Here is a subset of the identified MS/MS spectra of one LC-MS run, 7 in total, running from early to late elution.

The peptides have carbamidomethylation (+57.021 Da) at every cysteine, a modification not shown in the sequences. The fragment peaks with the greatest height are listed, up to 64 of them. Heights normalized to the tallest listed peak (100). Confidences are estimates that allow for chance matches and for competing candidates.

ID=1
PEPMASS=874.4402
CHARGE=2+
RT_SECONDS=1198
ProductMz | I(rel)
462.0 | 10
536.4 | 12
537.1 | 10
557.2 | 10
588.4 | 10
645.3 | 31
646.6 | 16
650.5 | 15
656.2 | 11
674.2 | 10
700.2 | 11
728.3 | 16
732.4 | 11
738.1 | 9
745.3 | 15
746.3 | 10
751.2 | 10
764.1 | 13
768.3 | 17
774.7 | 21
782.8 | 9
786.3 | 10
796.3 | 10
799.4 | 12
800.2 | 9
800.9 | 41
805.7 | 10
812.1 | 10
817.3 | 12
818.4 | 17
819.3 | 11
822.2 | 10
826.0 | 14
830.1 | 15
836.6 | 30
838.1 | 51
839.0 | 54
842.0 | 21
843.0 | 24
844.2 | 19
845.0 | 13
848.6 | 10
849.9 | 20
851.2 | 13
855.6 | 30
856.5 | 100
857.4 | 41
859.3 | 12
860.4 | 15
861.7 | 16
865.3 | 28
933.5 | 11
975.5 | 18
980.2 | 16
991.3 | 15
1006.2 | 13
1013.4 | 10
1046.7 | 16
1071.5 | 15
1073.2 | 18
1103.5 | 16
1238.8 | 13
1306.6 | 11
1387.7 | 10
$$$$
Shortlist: {"LKNSSDKDQSLGNWR": 0.90}
Peaks accounted for: 645.3 -> y5 or b6 | 732.4 -> y6 | 860.4 -> y7 | 975.5 -> y8 | 1103.5 -> y9 or b10 | 1387.7 -> b13

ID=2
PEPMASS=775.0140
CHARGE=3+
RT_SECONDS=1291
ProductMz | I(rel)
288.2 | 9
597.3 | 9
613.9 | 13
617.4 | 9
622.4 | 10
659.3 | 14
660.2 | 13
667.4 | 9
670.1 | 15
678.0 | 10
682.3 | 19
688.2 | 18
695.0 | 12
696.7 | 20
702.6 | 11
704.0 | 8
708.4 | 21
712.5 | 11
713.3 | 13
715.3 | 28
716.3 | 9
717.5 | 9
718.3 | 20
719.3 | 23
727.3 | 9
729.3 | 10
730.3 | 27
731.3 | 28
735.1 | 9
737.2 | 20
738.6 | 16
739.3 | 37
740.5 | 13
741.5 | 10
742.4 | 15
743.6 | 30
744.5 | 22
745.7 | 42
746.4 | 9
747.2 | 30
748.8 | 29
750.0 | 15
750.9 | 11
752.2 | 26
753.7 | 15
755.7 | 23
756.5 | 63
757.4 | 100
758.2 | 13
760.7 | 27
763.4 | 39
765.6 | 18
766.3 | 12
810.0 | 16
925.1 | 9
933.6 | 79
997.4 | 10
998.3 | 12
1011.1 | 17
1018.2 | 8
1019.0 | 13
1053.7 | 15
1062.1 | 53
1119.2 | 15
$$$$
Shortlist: {"SIEQSCDQDENGNRTSVDLR": 0.90}
Peaks accounted for: 288.2 -> y2 | 682.3 -> b12^2 | 688.2 -> y12^2 or b6-17 | 739.3 -> b13^2 | 810.0 -> y14^2 | 933.6 -> y16^2 | 997.4 -> y17^2 | 1062.1 -> y18^2

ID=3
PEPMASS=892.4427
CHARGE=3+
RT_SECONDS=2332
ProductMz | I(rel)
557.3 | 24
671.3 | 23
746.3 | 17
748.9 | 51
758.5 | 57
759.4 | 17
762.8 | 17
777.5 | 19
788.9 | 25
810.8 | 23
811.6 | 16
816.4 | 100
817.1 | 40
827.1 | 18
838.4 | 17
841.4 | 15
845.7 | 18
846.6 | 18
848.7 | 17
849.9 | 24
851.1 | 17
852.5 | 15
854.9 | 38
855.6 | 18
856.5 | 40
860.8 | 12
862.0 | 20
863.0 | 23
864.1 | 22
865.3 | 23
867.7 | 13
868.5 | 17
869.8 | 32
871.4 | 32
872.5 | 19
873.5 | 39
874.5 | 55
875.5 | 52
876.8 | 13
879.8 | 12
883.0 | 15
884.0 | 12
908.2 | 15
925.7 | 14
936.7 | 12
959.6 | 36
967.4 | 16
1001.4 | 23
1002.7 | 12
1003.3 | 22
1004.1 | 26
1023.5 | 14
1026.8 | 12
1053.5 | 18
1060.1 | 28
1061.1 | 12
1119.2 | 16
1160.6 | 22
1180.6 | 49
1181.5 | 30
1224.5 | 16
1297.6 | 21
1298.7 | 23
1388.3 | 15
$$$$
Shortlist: {"IDPIKREDAGEYQCEISNPVSVR": 0.90}
Peaks accounted for: 557.3 -> y5 | 671.3 -> y6 | 758.5 -> y7 or b13^2 | 816.4 -> y21^3 | 838.4 -> b14^2 | 852.5 -> b7 | 854.9 -> y15^2 or y22^3 | 871.4 -> y8 | 872.5 -> y8+i | 959.6 -> b16^2 | 967.4 -> b8 | 1003.3 -> b17^2 | 1060.1 -> b18^2 | 1119.2 -> y19^2 | 1160.6 -> y10 | 1224.5 -> b11

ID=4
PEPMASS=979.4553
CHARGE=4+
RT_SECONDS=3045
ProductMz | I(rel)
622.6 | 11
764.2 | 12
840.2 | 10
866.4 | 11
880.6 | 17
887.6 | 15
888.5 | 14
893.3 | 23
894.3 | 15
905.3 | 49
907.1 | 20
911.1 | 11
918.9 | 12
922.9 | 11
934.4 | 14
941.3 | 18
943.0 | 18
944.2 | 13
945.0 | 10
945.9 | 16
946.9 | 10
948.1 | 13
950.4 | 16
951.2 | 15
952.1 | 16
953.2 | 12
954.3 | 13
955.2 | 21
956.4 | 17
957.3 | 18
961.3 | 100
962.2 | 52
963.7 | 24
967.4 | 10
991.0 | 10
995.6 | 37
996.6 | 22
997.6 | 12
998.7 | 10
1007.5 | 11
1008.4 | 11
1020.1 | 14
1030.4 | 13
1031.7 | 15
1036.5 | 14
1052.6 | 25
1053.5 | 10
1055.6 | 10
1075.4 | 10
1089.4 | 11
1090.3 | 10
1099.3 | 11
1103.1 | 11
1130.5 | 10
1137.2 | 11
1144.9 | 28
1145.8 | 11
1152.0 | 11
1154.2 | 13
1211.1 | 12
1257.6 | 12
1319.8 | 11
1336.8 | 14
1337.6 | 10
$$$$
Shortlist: {"VKYKDHSPCYGYQWLSEEHQDAYHSANLVFSR": 0.90}
Peaks accounted for: 907.1 -> b14^2 | 952.1 -> y16^2 | 963.7 -> b15^2 | 995.6 -> y17^2 | 1030.4 -> y9

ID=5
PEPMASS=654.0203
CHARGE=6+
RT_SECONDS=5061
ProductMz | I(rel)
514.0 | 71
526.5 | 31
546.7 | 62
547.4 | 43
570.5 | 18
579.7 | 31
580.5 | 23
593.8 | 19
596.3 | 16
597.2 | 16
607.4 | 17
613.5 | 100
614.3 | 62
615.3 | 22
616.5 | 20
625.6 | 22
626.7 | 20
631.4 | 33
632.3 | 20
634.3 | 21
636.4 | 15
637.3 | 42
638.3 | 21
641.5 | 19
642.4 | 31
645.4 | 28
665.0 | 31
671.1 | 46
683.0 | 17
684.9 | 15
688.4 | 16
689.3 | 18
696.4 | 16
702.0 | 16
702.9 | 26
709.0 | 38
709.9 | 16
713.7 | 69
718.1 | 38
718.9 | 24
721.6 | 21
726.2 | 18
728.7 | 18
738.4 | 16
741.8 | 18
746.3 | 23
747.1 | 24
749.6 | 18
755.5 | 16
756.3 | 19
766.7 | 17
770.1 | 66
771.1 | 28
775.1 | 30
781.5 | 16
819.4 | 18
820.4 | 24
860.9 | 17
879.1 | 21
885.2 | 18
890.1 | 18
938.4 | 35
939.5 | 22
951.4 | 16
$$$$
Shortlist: {"VGSAADIPINISETDLSLLTATVVPPSGREEPCLLKR": 0.90}
Peaks accounted for: 689.3 -> y5 | 938.4 -> b10 | 939.5 -> b10+i

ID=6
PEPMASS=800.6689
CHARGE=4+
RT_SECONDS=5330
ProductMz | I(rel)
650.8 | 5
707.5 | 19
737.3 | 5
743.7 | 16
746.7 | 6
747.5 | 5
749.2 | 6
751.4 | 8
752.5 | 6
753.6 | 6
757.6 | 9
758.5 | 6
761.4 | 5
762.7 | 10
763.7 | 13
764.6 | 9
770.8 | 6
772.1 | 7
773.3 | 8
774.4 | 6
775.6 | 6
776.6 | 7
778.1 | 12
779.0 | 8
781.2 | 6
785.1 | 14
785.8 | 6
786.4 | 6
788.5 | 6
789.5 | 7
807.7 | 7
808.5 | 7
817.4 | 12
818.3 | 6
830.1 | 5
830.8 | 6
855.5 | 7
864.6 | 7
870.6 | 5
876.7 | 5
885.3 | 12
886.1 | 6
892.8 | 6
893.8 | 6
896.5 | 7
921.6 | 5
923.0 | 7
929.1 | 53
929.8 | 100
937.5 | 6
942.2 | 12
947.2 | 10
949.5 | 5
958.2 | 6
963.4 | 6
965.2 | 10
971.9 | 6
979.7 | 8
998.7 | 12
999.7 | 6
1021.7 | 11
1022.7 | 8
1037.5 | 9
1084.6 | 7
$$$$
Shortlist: {"FMCAQLPNPVLDSISIIDTPGILSGEKQR": 0.90}
Peaks accounted for: 707.5 -> y13^2 | 751.4 -> b6 | 785.1 -> b14-18^2 or y22^3 | 817.4 -> y7 | 818.3 -> y7+i | 965.2 -> y18^2 | 1021.7 -> y19^2 | 1084.6 -> y10

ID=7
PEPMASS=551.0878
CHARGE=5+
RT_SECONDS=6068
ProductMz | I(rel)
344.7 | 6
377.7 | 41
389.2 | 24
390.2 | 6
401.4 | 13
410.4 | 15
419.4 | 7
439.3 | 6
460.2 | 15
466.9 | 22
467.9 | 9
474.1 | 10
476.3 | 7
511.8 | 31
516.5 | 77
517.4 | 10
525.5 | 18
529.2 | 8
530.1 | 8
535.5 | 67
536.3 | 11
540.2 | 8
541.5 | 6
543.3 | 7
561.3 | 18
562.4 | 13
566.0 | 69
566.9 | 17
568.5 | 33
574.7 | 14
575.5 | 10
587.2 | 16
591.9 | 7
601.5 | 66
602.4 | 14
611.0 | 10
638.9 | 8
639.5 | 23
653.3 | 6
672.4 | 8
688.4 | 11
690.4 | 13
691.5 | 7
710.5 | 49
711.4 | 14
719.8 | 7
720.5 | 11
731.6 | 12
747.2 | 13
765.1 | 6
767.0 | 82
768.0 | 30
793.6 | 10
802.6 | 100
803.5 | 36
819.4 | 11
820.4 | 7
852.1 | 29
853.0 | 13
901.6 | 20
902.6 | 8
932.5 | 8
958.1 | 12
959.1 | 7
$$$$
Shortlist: {"IKEDEDDKTVMDLAVVLFETATLR": 0.99}
Peaks accounted for: 389.2 -> y3 | 390.2 -> y3+i | 419.4 -> y7^2 | 460.2 -> y4 | 474.1 -> b12^3 | 511.8 -> b13^3 | 535.5 -> b14^3 | 543.3 -> y5-18 | 561.3 -> y5 | 568.5 -> b15^3 | 587.2 -> b10^2 or a5 | 601.5 -> b16^3 | 672.4 -> y6-18 | 690.4 -> y6 | 691.5 -> y6+i | 710.5 -> b12^2 | 767.0 -> b13^2 | 802.6 -> b14^2 | 819.4 -> y7-18 | 852.1 -> b15^2 | 901.6 -> b16^2 | 932.5 -> y8-18 | 958.1 -> b17^2

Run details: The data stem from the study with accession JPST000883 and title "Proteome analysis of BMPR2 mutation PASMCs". The sample originates from Mus musculus. Sample details: material: pulmonary artery smooth muscle cells; treatment: hypoxia. Digestion protease: trypsin. Analysis was carried out on Orbitrap Fusion ETD. Fragment tolerance: 0.5 m/z.